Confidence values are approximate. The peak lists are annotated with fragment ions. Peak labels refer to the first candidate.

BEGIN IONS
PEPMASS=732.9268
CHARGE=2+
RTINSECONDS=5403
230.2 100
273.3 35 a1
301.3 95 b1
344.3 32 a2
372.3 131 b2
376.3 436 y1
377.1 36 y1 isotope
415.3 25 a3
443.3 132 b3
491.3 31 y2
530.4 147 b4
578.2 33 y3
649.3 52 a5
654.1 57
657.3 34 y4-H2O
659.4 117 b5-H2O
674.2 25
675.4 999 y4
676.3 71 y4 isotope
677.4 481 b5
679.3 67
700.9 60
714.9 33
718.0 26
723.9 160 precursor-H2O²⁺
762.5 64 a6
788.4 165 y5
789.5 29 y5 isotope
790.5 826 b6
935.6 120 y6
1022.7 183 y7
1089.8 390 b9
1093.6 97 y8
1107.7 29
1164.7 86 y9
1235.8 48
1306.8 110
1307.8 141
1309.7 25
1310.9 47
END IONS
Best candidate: (tmt)-AAASFIPSDK(tmt)
Confidence: 99%
Modified residues: a TMT 6/10/11-plex tag on the N-terminus and a TMT 6/10/11-plex tag on K10; Error: +0.0 ppm; Cleavages seen: 9 of 9; Taxon: Paratrimastix pyriformis; Neutral mass: 1463.839 Da; Order not fixed by the main ion series: none

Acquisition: The sample material stems from Paratrimastix pyriformis. Sample conditions: material: cells; tmt channels: differential centrifugation subcellular fractions (LOPIT). Protein digestion was performed with trypsin. For these measurements the instrument was Orbitrap Fusion and fragmentation was done by CID. Low-resolution MS/MS; allow 0.5 m/z on fragment masses.